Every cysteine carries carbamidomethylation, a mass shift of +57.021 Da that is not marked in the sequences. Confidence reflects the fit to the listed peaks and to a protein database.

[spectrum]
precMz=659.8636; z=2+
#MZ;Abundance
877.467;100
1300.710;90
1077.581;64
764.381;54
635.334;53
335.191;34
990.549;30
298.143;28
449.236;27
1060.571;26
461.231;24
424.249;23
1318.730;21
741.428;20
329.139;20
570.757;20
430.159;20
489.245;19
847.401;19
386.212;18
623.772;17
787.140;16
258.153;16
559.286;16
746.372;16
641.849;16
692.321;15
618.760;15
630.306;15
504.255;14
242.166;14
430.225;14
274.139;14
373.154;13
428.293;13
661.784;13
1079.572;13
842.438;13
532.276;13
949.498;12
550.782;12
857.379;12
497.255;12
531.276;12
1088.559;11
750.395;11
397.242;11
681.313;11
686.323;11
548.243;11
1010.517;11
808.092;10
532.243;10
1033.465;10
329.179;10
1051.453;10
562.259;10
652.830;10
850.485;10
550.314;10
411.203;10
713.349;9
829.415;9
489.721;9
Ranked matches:
* QISILESVNTSK (secure)
Molecular formula: C56H99N15O21
Calculated mass: 1317.7140 Da
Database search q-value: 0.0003
Protein's organism: Mus musculus
Residues the ladder does not order: Q1-I2, S7-V8, T10-K12
Assigned peaks: b3 329.179, y3 335.191, b4-H2O 424.249, y8-H2O(2+) 430.225, y4 449.236, y5-NH3 531.276, y6 635.334, y7-H2O 746.372, y7 764.381, y8 877.467, y9 990.549, y10-NH3 1060.571, y10 1077.581, parent 1318.730

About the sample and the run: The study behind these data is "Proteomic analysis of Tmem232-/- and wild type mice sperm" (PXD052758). Sample from Mus musculus. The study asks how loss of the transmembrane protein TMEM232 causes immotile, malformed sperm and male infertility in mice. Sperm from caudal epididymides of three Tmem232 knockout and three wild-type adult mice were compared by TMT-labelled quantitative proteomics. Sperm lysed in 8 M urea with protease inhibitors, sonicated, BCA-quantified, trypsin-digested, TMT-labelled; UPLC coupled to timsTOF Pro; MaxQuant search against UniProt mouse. The sample was digested using trypsin. The instrument was timsTOF Pro. Fragment peaks have been charge-reduced to 1+ wherever their charge could be determined.